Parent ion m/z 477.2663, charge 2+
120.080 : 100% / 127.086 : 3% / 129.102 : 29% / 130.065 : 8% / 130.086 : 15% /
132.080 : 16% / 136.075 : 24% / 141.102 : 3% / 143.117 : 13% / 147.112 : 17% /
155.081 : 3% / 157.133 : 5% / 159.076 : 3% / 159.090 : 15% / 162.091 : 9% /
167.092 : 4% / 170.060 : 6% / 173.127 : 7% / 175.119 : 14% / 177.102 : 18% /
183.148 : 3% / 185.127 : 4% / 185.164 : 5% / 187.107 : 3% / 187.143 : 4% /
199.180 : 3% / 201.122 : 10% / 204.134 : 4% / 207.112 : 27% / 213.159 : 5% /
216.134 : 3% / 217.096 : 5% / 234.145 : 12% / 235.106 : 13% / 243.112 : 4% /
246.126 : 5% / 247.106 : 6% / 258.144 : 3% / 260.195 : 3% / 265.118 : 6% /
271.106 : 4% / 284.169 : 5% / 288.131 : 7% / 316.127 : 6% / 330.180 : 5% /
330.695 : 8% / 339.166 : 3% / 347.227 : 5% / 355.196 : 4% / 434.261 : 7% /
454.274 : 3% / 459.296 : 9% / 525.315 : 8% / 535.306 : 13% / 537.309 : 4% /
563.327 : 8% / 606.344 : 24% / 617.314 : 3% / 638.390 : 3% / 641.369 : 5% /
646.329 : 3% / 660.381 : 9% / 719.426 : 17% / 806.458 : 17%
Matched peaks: 147.112 y1 | 234.145 y2 | 347.227 y3 | 434.261 y4 | 535.306 y5 | 606.344 y6 | 719.426 y7 | 806.458 y8 | 235.106 b2 | 129.102 y1-H2O | 130.086 y1-NH3 | 216.134 y2-H2O | 217.096 b2-H2O | 330.180 b3-H2O | 207.112 a2 | 157.133 internal LA-CO | 173.127 internal SL-CO | 185.127 internal LA | 201.122 internal SL | 120.080 immonium F
Ranking:
1. FSLATSLSK: 0.99
Modifications: none
Chemical formula: C43H72N10O14
Calculated mass: 952.5229 Da
Cleavages seen: 8 of 8
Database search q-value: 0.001
Precursor neutral mass: 952.518 Da

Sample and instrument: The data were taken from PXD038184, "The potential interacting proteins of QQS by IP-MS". Derived from Arabidopsis thaliana. Sample conditions: material: anthers; time: flower stage 12-15; extract: immunoprecipitate. enzyme=trypsin. Acquisition details: instrument LTQ, fragmentation HCD.